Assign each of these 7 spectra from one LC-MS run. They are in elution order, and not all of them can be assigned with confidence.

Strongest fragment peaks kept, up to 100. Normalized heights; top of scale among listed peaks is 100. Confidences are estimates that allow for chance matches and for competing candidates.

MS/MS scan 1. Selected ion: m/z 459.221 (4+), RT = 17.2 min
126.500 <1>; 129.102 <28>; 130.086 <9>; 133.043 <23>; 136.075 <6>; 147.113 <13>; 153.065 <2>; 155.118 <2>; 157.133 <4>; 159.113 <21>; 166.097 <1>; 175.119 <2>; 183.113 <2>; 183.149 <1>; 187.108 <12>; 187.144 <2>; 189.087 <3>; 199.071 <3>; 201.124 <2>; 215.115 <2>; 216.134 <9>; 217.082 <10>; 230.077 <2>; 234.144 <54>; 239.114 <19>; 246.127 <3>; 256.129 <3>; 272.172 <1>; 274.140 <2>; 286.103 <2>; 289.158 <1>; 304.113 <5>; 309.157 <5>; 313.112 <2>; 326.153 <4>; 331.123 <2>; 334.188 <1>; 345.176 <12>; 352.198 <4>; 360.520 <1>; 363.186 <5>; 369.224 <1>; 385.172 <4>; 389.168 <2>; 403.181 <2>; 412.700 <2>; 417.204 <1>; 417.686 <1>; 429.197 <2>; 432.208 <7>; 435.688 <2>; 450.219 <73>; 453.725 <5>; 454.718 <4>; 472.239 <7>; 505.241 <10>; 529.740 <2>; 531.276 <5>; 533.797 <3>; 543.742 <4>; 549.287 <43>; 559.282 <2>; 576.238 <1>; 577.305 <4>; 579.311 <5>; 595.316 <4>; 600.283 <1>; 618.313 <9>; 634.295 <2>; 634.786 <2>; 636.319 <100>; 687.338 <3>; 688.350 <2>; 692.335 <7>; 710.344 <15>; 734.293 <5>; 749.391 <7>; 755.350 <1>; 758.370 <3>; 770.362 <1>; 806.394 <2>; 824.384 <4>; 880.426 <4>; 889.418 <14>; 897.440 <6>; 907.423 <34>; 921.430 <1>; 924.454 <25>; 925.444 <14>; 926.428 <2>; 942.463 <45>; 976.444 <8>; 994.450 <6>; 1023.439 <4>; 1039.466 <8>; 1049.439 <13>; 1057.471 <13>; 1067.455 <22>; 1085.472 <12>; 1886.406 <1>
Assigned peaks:
147.11  y(1)
234.14  y(2)
363.19  y(3)
450.22  y(4)
549.29  y(5)
636.32  y(6)
749.39  y(7)
239.11  b(2)
352.20  b(3)
595.32  b(5)
710.34  b(6)
824.38  b(8)
412.70  b(8)(2+)
925.44  b(9)
309.16  b(9)(3+)
1085.47  b(10)
429.20  b(12)(3+)
129.10  y(1)-H2O
130.09  y(1)-NH3
216.13  y(2)-H2O
345.18  y(3)-H2O
432.21  y(4)-H2O
531.28  y(5)-H2O
618.31  y(6)-H2O
334.19  b(3)-H2O
577.31  b(5)-H2O
289.16  b(5)-H2O(2+)
692.34  b(6)-H2O
806.39  b(8)-H2O
907.42  b(9)-H2O
1067.46  b(10)-H2O
634.30  b(12)-H2O(2+)
634.79  b(12)-NH3(2+)
897.44  a(9)
1057.47  a(10)
454.72  precursor-H2O(4+)
159.11  internal SV-CO
183.11  internal IS-H2O
187.11  internal SV
189.09  internal SE-CO
199.07  internal SE-H2O
201.12  internal IS
217.08  internal SE
230.08  internal N(+0.98)GG
256.13  internal SVS-H2O
274.14  internal SVS
286.10  internal SES-H2O
304.11  internal SES
331.12  internal N(+0.98)GGT
403.18  internal SVSE
472.24  internal LKDN(+0.98)
133.04  immonium C(cam)
Sequences that fit:
1. HTLKDN(+0.98)GGTC(+57.02)ISVSESK, probability 0.99

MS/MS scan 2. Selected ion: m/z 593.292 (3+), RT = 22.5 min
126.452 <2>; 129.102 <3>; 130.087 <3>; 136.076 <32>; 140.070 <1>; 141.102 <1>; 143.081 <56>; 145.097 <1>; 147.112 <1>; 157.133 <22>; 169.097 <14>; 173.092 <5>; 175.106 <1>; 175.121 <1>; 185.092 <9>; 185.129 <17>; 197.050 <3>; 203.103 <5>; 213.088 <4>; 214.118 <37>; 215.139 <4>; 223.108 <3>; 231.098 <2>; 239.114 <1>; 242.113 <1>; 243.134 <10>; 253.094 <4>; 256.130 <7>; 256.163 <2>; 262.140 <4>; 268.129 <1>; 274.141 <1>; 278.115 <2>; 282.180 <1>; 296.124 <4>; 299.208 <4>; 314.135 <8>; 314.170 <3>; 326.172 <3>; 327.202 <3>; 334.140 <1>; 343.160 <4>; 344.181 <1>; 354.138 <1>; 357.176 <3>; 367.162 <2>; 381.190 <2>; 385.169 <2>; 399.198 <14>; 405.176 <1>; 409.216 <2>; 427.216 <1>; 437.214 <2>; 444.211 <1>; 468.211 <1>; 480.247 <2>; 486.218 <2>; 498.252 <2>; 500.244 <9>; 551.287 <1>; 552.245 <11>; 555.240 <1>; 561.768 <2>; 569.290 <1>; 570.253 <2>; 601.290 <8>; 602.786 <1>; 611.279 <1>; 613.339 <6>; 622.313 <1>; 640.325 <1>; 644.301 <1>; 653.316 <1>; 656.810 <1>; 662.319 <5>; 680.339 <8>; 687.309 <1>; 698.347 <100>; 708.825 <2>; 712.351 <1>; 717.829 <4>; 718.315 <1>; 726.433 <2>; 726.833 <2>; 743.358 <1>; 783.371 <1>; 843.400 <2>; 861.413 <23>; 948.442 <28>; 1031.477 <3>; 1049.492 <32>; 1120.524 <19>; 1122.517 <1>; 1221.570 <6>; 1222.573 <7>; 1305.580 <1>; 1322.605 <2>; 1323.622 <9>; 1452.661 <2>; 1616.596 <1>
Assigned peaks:
147.11  y(1)
262.14  y(2)
399.20  y(3)
500.24  y(4)
601.29  y(5)
698.35  y(6)
861.41  y(7)
948.44  y(8)
1049.49  y(9)
1120.52  y(10)
1221.57  y(11)
143.08  b(2)
214.12  b(3)
327.20  b(4)
129.10  y(1)-H2O
130.09  y(1)-NH3
381.19  y(3)-H2O
242.11  y(4)-NH3(2+)
680.34  y(6)-H2O
843.40  y(7)-H2O
1031.48  y(9)-H2O
717.83  y(13)-NH3(2+)
640.33  b(7)-H2O
299.21  a(4)
145.10  internal TA-CO
157.13  internal AL-CO
173.09  internal TA
175.11  internal TT-CO
185.09  internal TT-H2O
185.13  internal AL
203.10  internal TT
213.09  internal ET-H2O
215.14  internal LE-CO
231.10  internal ET
239.11  internal TH
243.13  internal LE
253.09  internal HD
256.13  internal TTA-H2O
256.16  internal AAL
274.14  internal TTA
314.17  internal ALE
326.17  internal LET-H2O
344.18  internal LET
354.14  internal THD
437.21  internal PTTH
552.25  internal PTTHD
136.08  immonium Y
1222.57  y(11)+i
Sequences that fit:
1. AAALETTATSYPTTHDK, probability 0.99

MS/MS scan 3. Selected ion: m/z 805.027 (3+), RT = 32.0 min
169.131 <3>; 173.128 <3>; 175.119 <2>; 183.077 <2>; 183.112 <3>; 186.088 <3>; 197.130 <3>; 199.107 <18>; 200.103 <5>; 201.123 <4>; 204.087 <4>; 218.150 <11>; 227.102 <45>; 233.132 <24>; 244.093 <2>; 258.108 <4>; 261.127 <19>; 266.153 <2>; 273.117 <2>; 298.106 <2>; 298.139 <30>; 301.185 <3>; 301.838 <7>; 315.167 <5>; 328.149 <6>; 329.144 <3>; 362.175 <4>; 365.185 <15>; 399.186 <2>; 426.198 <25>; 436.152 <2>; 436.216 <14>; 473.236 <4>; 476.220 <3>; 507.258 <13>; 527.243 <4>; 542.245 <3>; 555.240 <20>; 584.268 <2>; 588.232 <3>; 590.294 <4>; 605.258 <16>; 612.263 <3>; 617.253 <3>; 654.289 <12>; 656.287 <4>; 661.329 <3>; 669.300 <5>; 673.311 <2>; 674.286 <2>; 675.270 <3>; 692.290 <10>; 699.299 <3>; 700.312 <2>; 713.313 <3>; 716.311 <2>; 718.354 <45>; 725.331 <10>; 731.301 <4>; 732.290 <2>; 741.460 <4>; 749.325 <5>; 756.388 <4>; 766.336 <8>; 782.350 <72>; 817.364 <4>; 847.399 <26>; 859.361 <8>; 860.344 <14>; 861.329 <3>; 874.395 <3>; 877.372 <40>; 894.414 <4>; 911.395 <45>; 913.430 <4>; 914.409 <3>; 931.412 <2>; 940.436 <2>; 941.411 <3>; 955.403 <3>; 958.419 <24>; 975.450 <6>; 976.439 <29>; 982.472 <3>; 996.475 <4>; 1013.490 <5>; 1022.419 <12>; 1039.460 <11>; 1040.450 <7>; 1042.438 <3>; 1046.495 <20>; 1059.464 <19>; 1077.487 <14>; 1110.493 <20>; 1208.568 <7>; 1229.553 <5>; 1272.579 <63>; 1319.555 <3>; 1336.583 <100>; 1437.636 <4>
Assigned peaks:
218.15  y(2)
654.29  y(6)
725.33  y(7)
782.35  y(8)
911.40  y(9)
1039.46  y(10)
1110.49  y(11)
1336.58  y(13)
1437.64  y(14)
261.13  b(2)
362.18  b(3)
476.22  b(4)
605.26  b(5)
692.29  b(6)
877.37  b(8)
976.44  b(9)
1077.49  b(10)
201.12  y(2)-NH3
1022.42  y(10)-NH3
1319.56  y(13)-NH3
197.13  b(2)-CH4SO
588.23  b(5)-NH3
674.29  b(6)-H2O
675.27  b(6)-NH3
731.30  b(7)-H2O
732.29  b(7)-NH3
859.36  b(8)-H2O
860.34  b(8)-NH3
958.42  b(9)-H2O
1013.49  b(10)-CH4SO
233.13  a(2)
186.09  internal GQ
199.11  internal TP
200.10  internal AQ
227.10  internal PE
244.09  internal NE
258.11  internal QE
298.14  internal PEA
328.15  internal TPE
329.14  internal EAQ
399.19  internal TPEA
426.20  internal PEAQ
555.24  internal PEAQE
612.26  internal PEAQEG
Sequences that fit:
1. M(+15.99)LTNESGQVTPEAQEGAM(+31.99)AAMAK, probability 0.60
2. M(+15.99)LTNESGQVTPEAQEGAMAAM(+31.99)AK, probability 0.30
These differ only in where the modification sits.

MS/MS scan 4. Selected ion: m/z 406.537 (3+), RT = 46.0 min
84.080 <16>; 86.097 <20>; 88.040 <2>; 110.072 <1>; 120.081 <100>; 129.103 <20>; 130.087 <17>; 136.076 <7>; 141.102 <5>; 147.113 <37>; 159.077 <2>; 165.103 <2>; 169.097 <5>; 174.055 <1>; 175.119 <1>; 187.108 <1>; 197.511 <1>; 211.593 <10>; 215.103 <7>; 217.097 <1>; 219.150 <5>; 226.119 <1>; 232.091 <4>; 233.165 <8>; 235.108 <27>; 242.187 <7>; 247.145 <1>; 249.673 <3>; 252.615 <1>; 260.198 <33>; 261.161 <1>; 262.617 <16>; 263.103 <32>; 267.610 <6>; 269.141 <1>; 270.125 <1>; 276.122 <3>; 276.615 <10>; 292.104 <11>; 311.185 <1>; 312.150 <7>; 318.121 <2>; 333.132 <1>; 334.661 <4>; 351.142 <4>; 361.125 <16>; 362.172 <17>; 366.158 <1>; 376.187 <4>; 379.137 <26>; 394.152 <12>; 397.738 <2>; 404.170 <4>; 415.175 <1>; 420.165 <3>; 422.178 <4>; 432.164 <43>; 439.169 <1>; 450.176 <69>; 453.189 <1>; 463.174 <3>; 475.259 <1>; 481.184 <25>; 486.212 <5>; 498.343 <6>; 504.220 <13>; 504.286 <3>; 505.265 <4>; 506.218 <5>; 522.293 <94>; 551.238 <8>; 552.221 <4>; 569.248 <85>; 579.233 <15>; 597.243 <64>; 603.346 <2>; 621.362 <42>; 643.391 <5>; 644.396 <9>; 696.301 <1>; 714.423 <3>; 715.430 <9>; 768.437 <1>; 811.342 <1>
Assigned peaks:
147.11  y(1)
260.20  y(2)
522.29  y(4)
621.36  y(5)
311.19  y(5)(2+)
768.44  y(6)
292.10  b(3)
379.14  b(4)
450.18  b(5)
597.24  b(6)
811.34  b(8)
129.10  y(1)-H2O
130.09  y(1)-NH3
242.19  y(2)-H2O
504.29  y(4)-H2O
505.27  y(4)-NH3
603.35  y(5)-H2O
361.13  b(4)-H2O
432.16  b(5)-H2O
579.23  b(6)-H2O
351.14  a(4)
422.18  a(5)
569.25  a(6)
159.08  internal SA
187.11  internal VD-CO
215.10  internal VD
219.15  internal FV-CO
233.17  internal FL-CO
235.11  internal DF-CO
247.15  internal FV
261.16  internal FL
263.10  internal DF
362.17  internal FVD
376.19  internal DFL
475.26  internal VDFL
84.08  immonium K-NH3
86.10  immonium L/I
88.04  immonium D
110.07  immonium H
120.08  immonium F
Sequences that fit:
1. GD(-18.01)HSAFVDFLK, probability 0.80
2. GDHS(-18.01)AFVDFLK, probability 0.05
These differ only in where the modification sits.

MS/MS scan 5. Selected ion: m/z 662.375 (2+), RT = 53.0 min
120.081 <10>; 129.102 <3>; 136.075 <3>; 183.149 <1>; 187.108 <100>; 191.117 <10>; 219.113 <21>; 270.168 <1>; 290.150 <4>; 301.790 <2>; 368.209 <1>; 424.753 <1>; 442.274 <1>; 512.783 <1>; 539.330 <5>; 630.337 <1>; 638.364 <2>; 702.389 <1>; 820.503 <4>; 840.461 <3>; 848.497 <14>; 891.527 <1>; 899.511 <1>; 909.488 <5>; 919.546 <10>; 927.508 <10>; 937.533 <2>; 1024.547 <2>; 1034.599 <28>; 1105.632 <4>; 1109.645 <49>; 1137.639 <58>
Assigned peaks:
187.11  y(2)
937.53  y(9)
1034.60  y(10)
1105.63  y(11)
219.11  b(2)
290.15  b(3)
630.34  b(6)
840.46  b(8)
927.51  b(9)
1024.55  b(10)
512.78  b(10)(2+)
1137.64  b(11)
919.55  y(9)-H2O
909.49  b(9)-H2O
191.12  a(2)
899.51  a(9)
1109.65  a(11)
638.36  internal PSRPLS
120.08  immonium F
Sequences that fit:
1. FAAPSRPLSPLPA, probability 0.99

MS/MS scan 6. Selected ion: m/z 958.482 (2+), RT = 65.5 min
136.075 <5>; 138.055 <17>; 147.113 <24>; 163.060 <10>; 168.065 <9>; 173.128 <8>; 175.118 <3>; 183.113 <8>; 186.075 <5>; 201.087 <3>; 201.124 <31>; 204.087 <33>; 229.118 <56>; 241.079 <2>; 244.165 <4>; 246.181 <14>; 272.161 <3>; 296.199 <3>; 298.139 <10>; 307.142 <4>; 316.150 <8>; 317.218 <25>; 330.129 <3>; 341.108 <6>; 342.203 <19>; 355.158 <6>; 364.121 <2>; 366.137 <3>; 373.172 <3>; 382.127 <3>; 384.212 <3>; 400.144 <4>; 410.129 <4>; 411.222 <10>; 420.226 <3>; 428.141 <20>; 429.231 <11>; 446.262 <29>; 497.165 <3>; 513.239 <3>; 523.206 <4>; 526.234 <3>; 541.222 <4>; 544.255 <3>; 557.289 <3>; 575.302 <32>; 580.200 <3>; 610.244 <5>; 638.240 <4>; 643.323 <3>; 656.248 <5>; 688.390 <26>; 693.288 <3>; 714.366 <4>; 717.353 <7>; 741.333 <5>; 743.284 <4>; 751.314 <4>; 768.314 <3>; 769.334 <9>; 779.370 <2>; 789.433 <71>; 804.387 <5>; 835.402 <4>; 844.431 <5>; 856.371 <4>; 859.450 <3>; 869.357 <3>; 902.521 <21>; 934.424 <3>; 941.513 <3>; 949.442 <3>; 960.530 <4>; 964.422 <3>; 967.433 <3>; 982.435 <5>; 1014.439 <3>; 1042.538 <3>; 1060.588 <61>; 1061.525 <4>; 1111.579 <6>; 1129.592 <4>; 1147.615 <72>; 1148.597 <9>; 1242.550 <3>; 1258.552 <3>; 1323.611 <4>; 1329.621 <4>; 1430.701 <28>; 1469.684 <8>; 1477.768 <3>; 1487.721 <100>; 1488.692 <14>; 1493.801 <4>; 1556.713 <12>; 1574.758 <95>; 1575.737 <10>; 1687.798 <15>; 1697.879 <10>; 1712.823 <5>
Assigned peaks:
147.11  y(1)
246.18  y(2)
317.22  y(3)
446.26  y(4)
575.30  y(5)
688.39  y(6)
789.43  y(7)
902.52  y(8)
1060.59  y(10)
1147.62  y(11)
1430.70  y(14)
1487.72  y(15)
1574.76  y(16)
844.43  y(17)(2+)
229.12  b(2)
342.20  b(3)
429.23  b(4)
769.33  b(8)
856.37  b(9)
1014.44  b(11)
557.29  y(5)-H2O
779.37  y(16)-NH3(2+)
411.22  b(4)-H2O
751.31  b(8)-H2O
201.12  a(2)
201.09  internal EA
272.16  internal TGL
298.14  internal DLS-H2O
316.15  internal DLS
330.13  internal EEA
341.11  internal GD(-18.01)GE
373.17  internal DLSG
Sequences that fit:
1. LDLSGD(-18.01)GESTGLTLEEAVK, probability 0.75
2. LDLSGDGE(-18.01)STGLTLEEAVK, probability 0.10
These differ only in where the modification sits.

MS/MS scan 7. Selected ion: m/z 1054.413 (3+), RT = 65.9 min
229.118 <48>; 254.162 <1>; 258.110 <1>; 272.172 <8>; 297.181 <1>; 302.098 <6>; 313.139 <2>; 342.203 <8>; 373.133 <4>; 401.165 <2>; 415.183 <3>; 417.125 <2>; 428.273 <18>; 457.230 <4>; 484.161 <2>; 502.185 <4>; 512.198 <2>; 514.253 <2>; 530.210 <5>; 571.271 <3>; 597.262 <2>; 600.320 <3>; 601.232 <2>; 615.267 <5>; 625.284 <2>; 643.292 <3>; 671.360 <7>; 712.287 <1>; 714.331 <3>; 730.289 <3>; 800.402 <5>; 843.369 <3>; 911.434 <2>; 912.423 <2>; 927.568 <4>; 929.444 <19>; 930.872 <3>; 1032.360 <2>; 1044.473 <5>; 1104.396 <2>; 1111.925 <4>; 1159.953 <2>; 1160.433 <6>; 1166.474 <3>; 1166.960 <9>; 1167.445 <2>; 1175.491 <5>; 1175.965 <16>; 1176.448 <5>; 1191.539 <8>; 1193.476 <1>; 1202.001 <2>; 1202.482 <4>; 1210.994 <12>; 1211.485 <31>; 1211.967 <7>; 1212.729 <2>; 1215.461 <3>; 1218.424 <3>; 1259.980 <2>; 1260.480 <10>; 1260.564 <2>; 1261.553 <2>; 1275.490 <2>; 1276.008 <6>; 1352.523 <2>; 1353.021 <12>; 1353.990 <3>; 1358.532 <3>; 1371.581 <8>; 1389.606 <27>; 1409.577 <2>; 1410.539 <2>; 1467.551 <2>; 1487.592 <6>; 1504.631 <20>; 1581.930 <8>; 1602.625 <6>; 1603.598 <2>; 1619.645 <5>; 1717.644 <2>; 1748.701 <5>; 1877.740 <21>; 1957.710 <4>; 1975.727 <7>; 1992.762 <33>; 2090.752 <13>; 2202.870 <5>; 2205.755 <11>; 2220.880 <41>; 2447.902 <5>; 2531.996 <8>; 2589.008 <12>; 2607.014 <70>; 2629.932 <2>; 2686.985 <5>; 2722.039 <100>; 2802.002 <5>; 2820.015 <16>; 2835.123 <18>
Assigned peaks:
272.17  y(2)
428.27  y(3)
600.32  y(5)
671.36  y(6)
800.40  y(7)
929.44  y(8)
1044.47  y(9)
1191.54  y(10)
1358.53  y(11)
1487.59  y(12)
1602.63  y(13)
1717.64  y(14)
1975.73  y(16)
2090.75  y(17)
2205.76  y(18)
1159.95  y(19)(2+)
2447.90  y(20)
1259.98  y(21)(2+)
1353.02  y(23)(2+)
2820.02  y(24)
1410.54  y(24)(2+)
229.12  b(2)
342.20  b(3)
457.23  b(4)
514.25  b(5)
643.29  b(6)
714.33  b(7)
843.37  b(8)
254.16  y(2)-H2O
911.43  y(8)-H2O
912.42  y(8)-NH3
1260.56  y(11)-H3PO4
1389.61  y(12)-H3PO4
1504.63  y(13)-H3PO4
1619.65  y(14)-H3PO4
1748.70  y(15)-H3PO4
1877.74  y(16)-H3PO4
1957.71  y(16)-H2O
1992.76  y(17)-H3PO4
2220.88  y(19)-H3PO4
1215.46  y(20)-H2O(2+)
1210.99  y(21)-H3PO4(2+)
2629.93  y(22)-H2O
1275.49  y(22)-H3PO4(2+)
2607.01  y(23)-H3PO4
2686.99  y(23)-H2O
2722.04  y(24)-H3PO4
2802.00  y(24)-H2O
2835.12  y(25)-H3PO4
625.28  b(6)-H2O
258.11  internal GEA
302.10  internal DGE
373.13  internal DGEA
415.18  internal IDGE
Sequences that fit:
1. DLIDGEAELDDEEDDES(+79.97)FDEEAGDRPR, probability 0.98

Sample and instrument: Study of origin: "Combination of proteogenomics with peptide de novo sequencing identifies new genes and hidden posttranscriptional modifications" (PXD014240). The sample derives from Sordaria macrospora. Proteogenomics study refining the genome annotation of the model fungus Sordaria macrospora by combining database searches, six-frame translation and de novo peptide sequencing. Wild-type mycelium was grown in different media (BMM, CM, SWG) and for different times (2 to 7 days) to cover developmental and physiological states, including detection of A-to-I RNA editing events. Sample details: strain: R19027 (wild type); genotype: wild type; genome: PRJNA391581; material: mycelium; time: 7 days; medium: BMM liquid medium; method: trypsin digestion, pH 8. Enzyme used for proteolysis: trypsin.